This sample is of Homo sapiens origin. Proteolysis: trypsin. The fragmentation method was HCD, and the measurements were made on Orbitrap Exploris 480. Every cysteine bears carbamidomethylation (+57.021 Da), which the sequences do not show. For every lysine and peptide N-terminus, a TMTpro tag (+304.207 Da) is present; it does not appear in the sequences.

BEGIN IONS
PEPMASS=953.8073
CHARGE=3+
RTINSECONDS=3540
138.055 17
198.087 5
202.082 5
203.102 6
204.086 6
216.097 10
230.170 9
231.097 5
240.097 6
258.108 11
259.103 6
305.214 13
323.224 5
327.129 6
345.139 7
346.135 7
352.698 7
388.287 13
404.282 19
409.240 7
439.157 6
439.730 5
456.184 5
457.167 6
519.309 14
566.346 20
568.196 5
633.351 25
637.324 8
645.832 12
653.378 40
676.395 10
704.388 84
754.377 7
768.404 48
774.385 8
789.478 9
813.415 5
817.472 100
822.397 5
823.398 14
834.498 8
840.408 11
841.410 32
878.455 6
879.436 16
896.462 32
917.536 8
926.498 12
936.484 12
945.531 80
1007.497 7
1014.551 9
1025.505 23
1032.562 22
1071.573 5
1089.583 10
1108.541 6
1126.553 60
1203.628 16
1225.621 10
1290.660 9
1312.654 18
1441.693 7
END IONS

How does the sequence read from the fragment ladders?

A precursor at m/z 953.8073 with charge 3+ means a neutral mass of 2858.400 Da.

y ions: C-terminus first, starting mass water plus a proton (19.018):
y2 566.346: +547.328 = possibly D + K(+304.21) (order not shown)
y3 653.378: +87.032 = S
y4 768.404: +115.026 = D
y5 896.462: +128.058 = Q
y6 1025.505: +129.043 = E
y7 1126.553: +101.048 = T
y8 1225.621: +99.068 = V
y9 1312.654: +87.033 = S
y10 1441.693: +129.039 = E
Going from the last y ion to the whole peptide (MH+): 1417.71 = a gap that this step does not resolve

The b ladder begins at 1.007 (a proton) and is read from the N-terminus:
b1 404.282: +403.275 = V with the terminal +304.21
b2 519.309: +115.027 = D
b3 633.351: +114.042 = N
b4 704.388: +71.037 = A
b5 817.472: +113.084 = L/I
b6 945.531: +128.059 = Q
b7 1032.562: +87.031 = S
b8 1089.583: +57.021 = G
b9 1203.628: +114.045 = N
b10 1290.660: +87.032 = S

Joining the ladders at b 1290.660 and y 1441.693: 128.06 = Q

Putting the steps together: VDNALQSGNSQESVTEQDS<547.328>. This is not a full sequence. Read L as L or I.

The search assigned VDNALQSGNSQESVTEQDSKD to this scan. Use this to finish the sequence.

- K[+304.2071]D: calculated 547.329, observed 547.328
Calculated mass 2858.403 Da; observed 2858.400 Da.

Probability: 0.99
Fragment annotation: {"b5": 817.472, "b4": 704.388, "b6": 945.531, "y7": 1126.553, "y4": 768.404, "y3": 653.378, "y5": 896.462, "b3": 633.351, "y6": 1025.505, "b7": 1032.562, "y2": 566.346, "b1": 404.282, "y9": 1312.654, "y5-NH3": 879.436, "b9": 1203.628, "b2": 519.309, "cleaved tag": 305.214, "internal QE": 258.108, "b8": 1089.583, "internal QS": 216.097, "a4": 676.395, "y8": 1225.621, "b10": 1290.660, "b7-H2O": 1014.551, "a5": 789.478, "a6": 917.536, "internal SGNS": 346.135, "y6-H2O": 1007.497, "internal SQE": 345.139, "y10": 1441.693, "y5-H2O": 878.455, "y7-H2O": 1108.541, "internal SQE-H2O": 327.129, "internal TE-CO": 203.102, "internal QE-H2O": 240.097, "internal SGN": 259.103, "internal TE": 231.097, "internal QS-H2O": 198.087, "b8-H2O": 1071.573, "internal NS": 202.082, "y5-H2O++": 439.730}